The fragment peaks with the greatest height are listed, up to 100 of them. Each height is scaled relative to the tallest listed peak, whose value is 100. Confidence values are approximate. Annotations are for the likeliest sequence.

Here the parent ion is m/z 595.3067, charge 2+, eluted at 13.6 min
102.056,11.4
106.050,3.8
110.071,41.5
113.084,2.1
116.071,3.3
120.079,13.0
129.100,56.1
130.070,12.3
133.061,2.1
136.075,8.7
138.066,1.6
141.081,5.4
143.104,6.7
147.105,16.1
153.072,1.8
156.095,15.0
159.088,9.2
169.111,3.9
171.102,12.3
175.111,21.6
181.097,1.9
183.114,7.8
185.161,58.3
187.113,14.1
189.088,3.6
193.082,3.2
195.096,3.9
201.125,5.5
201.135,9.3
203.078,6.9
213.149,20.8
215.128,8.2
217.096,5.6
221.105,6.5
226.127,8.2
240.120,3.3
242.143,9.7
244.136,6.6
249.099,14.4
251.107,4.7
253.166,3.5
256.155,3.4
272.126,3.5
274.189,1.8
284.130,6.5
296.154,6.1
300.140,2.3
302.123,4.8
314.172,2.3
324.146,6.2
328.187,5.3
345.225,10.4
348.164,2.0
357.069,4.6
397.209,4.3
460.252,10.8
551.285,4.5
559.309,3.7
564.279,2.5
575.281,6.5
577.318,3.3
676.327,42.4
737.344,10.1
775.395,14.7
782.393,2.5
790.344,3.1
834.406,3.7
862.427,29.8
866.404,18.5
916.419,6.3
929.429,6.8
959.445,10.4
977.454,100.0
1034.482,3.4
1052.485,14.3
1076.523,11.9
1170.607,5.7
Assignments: 274.19 is y2 +VR, 345.23 is y3 +A, 460.25 is y4 +D, 575.28 is y5 +D, 676.33 is y6 +T, 775.40 is y7 +V, 862.43 is y8 +S, 977.45 is y9 +D, 1076.52 is y10 +V, 328.19 is b3 +LVD, 916.42 is b9, 959.45 is y9-H2O, 397.21 is b4-H2O
Shortlist:
1) LVDSVTDDAVR	99%
Chemical formula: C49H84N14O20 | Share of listed intensity explained: 31% | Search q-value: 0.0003 | Order not shown by the fragments: V10-R11

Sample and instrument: Digestion was done with trypsin.